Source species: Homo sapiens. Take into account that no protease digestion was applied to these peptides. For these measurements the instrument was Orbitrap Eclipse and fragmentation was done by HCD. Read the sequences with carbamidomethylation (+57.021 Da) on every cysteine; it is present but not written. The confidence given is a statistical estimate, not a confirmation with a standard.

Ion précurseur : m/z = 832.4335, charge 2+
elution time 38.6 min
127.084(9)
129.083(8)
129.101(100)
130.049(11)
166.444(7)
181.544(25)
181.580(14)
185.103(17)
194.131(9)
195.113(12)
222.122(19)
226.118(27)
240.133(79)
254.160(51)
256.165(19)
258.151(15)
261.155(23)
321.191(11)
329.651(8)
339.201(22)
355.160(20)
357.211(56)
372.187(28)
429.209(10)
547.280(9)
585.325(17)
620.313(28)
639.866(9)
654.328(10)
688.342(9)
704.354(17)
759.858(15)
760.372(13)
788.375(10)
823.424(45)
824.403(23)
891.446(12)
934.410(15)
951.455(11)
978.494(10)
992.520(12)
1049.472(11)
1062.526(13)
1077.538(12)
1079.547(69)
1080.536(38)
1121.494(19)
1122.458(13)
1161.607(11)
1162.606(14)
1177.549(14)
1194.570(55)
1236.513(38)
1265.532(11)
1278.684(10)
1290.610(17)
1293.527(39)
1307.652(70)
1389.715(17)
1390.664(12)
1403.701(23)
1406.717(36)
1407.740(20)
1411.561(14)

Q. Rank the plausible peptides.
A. {"EKVLDSGFREIENK": "secure"}

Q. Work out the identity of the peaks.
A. {"129.101": "y1-H2O", "240.133": "b2-H2O", "261.155": "y2", "339.201": "b3-H2O", "357.211": "b3", "372.187": "y3-H2O", "585.325": "b5", "654.328": "y11++", "823.424": "precursor-H2O++", "992.520": "y8", "1062.526": "y9-NH3", "1079.547": "y9", "1161.607": "b10", "1162.606": "b10 M+1", "1177.549": "y10-NH3", "1194.570": "y10", "1290.610": "y11-NH3", "1307.652": "y11", "1389.715": "y12-NH3", "1403.701": "b12", "1406.717": "y12"}

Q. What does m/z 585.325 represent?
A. The ion at m/z 585.325 is b5, corresponding to the first 5 residues (EKVLD), charge 1+.

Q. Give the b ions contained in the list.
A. b3, b5, b10 and b12.